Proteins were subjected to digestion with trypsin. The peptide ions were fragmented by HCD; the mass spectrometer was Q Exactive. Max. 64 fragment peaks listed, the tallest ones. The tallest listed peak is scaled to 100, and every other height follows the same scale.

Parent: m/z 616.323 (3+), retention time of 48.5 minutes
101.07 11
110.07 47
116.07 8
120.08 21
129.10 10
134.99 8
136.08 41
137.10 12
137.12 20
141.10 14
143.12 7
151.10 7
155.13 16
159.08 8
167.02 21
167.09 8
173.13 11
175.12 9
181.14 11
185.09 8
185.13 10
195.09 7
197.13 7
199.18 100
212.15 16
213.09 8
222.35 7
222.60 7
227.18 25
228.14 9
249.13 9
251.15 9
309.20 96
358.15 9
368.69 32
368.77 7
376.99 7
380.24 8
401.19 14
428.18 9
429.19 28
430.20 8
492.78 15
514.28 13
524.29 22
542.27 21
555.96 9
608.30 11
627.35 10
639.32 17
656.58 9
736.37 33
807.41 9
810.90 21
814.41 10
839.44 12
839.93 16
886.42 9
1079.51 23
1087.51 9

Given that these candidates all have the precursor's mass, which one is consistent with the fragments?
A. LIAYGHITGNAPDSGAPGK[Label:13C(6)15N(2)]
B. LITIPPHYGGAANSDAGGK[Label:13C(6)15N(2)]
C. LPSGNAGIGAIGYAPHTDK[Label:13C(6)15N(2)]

Candidate A: LIAYGHITGNAPDSGAPGK[Label:13C(6)15N(2)]. For the b and y ions, the match counts are 12 for A, 5 for B and 1 for C.

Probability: 99%
Explained peaks: 155.13 (y1+), 212.15 (y2+), 309.20 (y3+), 380.24 (y4+), 524.29 (y6+), 639.32 (y7+), 736.37 (y8+), 368.69 (y8++), 807.41 (y9+), 1079.51 (y12+), 810.90 (y17++), 227.18 (b2+), 137.12 (y1-H2O+), 199.18 (a2+), 159.08 (int. TG), 167.09 (int. GH-CO), 185.09 (int. PD-CO), 185.13 (int. IA), 195.09 (int. GH), 213.09 (int. PD), 251.15 (int. HI), 358.15 (int. YGH), 428.18 (int. PDSGA), 429.19 (int. AYGH), 110.07 (imm. H), 136.08 (imm. Y)